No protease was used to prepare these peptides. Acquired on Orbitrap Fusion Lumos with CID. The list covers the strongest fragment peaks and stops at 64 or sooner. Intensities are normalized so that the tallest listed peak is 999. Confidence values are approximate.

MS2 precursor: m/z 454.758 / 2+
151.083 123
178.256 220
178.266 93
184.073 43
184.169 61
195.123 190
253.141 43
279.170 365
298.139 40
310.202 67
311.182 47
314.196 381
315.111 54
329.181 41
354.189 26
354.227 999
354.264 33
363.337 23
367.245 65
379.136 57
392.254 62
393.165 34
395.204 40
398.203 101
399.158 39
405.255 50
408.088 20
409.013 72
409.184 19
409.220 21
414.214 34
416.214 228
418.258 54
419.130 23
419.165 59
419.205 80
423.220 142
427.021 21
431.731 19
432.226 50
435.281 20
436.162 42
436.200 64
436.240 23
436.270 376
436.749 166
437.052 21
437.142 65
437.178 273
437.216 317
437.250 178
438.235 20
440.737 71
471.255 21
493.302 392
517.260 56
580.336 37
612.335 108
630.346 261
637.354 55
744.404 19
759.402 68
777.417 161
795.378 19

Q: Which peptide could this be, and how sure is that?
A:
  ASIGSTIFL | 0.99

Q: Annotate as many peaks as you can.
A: 279.170 is y2, 392.254 is y3, 493.302 is y4, 580.336 is y5, 637.354 is y6, 329.181 is b4, 416.214 is b5, 517.260 is b6, 630.346 is b7, 777.417 is b8, 398.203 is b5-H2O, 612.335 is b7-H2O, 759.402 is b8-H2O

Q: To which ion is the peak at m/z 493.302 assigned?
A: Ion: y4. m/z: 493.302. Corresponds to the last 4 residues (TIFL), charge 1+.

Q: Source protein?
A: Vesicle transport protein SFT2B (SFT2D2, O95562), residues 75 to 83.

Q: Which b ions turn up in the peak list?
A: b4, b5, b6, b7 and b8.

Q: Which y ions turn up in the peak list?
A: y2, y3, y4, y5 and y6.